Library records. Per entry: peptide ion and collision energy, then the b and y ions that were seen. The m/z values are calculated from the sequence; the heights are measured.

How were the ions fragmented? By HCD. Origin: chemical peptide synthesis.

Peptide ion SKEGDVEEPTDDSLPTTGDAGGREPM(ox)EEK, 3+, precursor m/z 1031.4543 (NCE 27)
147.113: 82 "y1"; 216.134: 236 "b2"; 276.155: 103 "y2";
345.177: 163 "b3"; 402.198: 26 "b4"; 496.229: 23 "y8++";
517.225: 286 "b5"; 524.740: 40 "y9++"; 560.259: 440 "y10++";
616.294: 276 "b6"; 617.772: 37 "y11++"; 646.283: 73 "y12++";
649.286: 156 "y5"; 651.770: 31 "b12++"; 695.286: 66 "b13++";
696.807: 66 "y13++"; 745.336: 246 "b7"; 747.330: 25 "y14++";
751.828: 60 "b14++"; 778.329: 26 "y6"; 795.857: 958 "y15++";
852.399: 87 "y16++"; 874.379: 495 "b8"; 895.915: 279 "y17++";
953.428: 199 "y18++"; 991.451: 46 "y8"; 1022.945: 56 "b20++";
1048.473: 75 "y9"; 1061.466: 48 "y20++"; 1072.479: 34 "b10";
1109.992: 1000 "y21++"; 1119.510: 127 "y10"; 1158.017: 44 "b23++";
1174.513: 295 "y22++"; 1187.506: 108 "b11"; 1222.538: 125 "b24++";
1234.537: 41 "y11"; 1239.035: 388 "y23++"; 1288.569: 218 "y24++";
1291.558: 87 "y12"; 1302.533: 110 "b12"; 1346.082: 49 "y25++";
1374.593: 201 "y26++"; 1389.565: 73 "b13"; 1392.606: 38 "y13";
1409.104: 76 "b27++"; 1439.114: 233 "y27++"; 1473.625: 56 "b28++";
1493.654: 34 "y14"; 1502.649: 276 "b14"; 1590.706: 202 "y15";
1973.846: 68 "b19"

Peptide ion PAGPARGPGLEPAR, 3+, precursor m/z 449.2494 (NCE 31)
169.097: 103 "b2"; 172.108: 2 "y3++"; 175.119: 50 "y1";
226.119: 35 "b3"; 275.658: 5 "b6++"; 343.209: 112 "y3";
370.208: 7 "y7++"; 381.206: 3 "b9++"; 394.208: 2 "b5";
437.748: 3 "b10++"; 472.251: 15 "y4"; 476.770: 5 "y9++";
502.270: 14 "b11++"; 512.288: 13 "y10++"; 560.815: 114 "y11++";
585.336: 6 "y5"; 589.325: 863 "y12++"; 607.331: 5 "b7";
624.844: 1000 "y13++"; 642.357: 13 "y6"; 739.410: 19 "y7";
761.405: 4 "b9"; 796.431: 45 "y8"; 874.489: 3 "b10";
1003.532: 16 "b11"

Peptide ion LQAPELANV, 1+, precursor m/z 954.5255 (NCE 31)
232.129: 106 "y2"; 242.150: 357 "b2"; 303.166: 33 "y3";
313.187: 399 "b3"; 410.240: 35 "b4"; 416.250: 94 "y4";
539.282: 194 "b5"; 642.346: 1000 "y6"; 652.366: 295 "b6";
713.383: 304 "y7"; 723.404: 201 "b7"; 837.446: 41 "b8"

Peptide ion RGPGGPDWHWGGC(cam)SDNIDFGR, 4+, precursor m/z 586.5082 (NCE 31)
175.119: 142 "y1"; 190.108: 9 "y3++"; 214.130: 13 "b2";
232.140: 186 "y2"; 247.622: 9 "y4++"; 304.164: 20 "y5++";
368.204: 36 "b4"; 379.209: 593 "y3"; 420.860: 15 "b12+++";
425.226: 145 "b5"; 480.725: 173 "b9++"; 494.236: 1000 "y4";
573.765: 118 "b10++"; 602.276: 118 "b11++"; 607.320: 166 "y5";
630.786: 310 "b12++"; 637.305: 298 "b7"; 710.802: 208 "b13++";
721.363: 158 "y6"; 754.318: 73 "b14++"; 811.831: 274 "b15++";
823.385: 100 "b8"; 836.390: 31 "y7"; 868.853: 329 "b16++";
923.422: 13 "y8"; 960.443: 143 "b9"; 1146.523: 28 "b10"

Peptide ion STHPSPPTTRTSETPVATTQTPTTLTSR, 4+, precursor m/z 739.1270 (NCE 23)
175.119: 15 "y1"; 212.103: 22 "b4++"; 262.151: 26 "y2";
326.146: 191 "b3"; 363.199: 53 "y3"; 388.219: 334 "y7++";
438.743: 98 "y8++"; 476.283: 38 "y4"; 502.772: 19 "y9++";
510.231: 42 "b5"; 526.590: 36 "b15+++"; 553.296: 22 "y10++";
559.613: 32 "b16+++"; 577.330: 71 "y5"; 582.294: 14 "b11++";
583.292: 55 "b17+++"; 603.820: 10 "y11++"; 616.974: 50 "b18+++";
625.810: 6 "b12++"; 650.657: 18 "b19+++"; 678.378: 66 "y6";
683.359: 38 "y19+++"; 690.331: 25 "b13++"; 693.343: 7 "b20+++";
727.026: 275 "b21+++"; 740.855: 245 "b14++"; 775.431: 1000 "y7";
789.381: 16 "b15++"; 838.916: 316 "b16++"; 874.434: 383 "b17++";
876.479: 345 "y8"; 924.958: 159 "b18++"; 946.484: 7 "y18++";
975.482: 66 "b19++"; 1004.537: 180 "y9"; 1039.511: 68 "b20++";
1090.035: 55 "b21++"; 1105.585: 48 "y10"; 1206.632: 15 "y11";
1277.670: 6 "y12"; 1480.703: 9 "b14"

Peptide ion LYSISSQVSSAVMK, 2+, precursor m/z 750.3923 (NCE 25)
147.113: 76 "y1"; 277.155: 381 "b2"; 278.153: 125 "y2";
364.187: 324 "b3"; 377.222: 58 "y3"; 448.259: 35 "y4";
477.271: 35 "b4"; 512.261: 26 "y10++"; 535.291: 72 "y5";
564.303: 41 "b5"; 568.803: 29 "y11++"; 612.319: 62 "y12++";
622.323: 293 "y6"; 651.335: 18 "b6"; 693.850: 75 "y13++";
721.391: 218 "y7"; 779.393: 12 "b7"; 849.450: 148 "y8";
878.462: 49 "b8"; 936.482: 401 "y9"; 1023.514: 1000 "y10";
1136.598: 236 "y11"; 1222.631: 31 "b12"; 1223.630: 774 "y12";
1386.693: 36 "y13"

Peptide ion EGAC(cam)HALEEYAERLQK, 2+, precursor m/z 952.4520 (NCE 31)
147.113: 33 "y1"; 187.071: 26 "b2"; 258.108: 35 "b3";
275.171: 98 "y2"; 388.255: 116 "y3"; 418.139: 44 "b4";
544.357: 295 "y4"; 555.198: 594 "b5"; 626.235: 917 "b6";
673.399: 182 "y5"; 739.319: 509 "b7"; 743.886: 681 "y12++";
758.828: 200 "b13++"; 815.370: 292 "b14++"; 823.901: 470 "y13++";
859.420: 173 "y14++"; 868.362: 391 "b8"; 879.399: 1000 "b15++";
887.931: 396 "y15++"; 907.500: 536 "y7"; 997.404: 281 "b9";
1036.542: 667 "y8"; 1160.468: 152 "b10"; 1165.585: 889 "y9";
1278.669: 870 "y10"; 1349.706: 813 "y11"; 1360.547: 47 "b12";
1486.765: 194 "y12"; 1516.649: 35 "b13"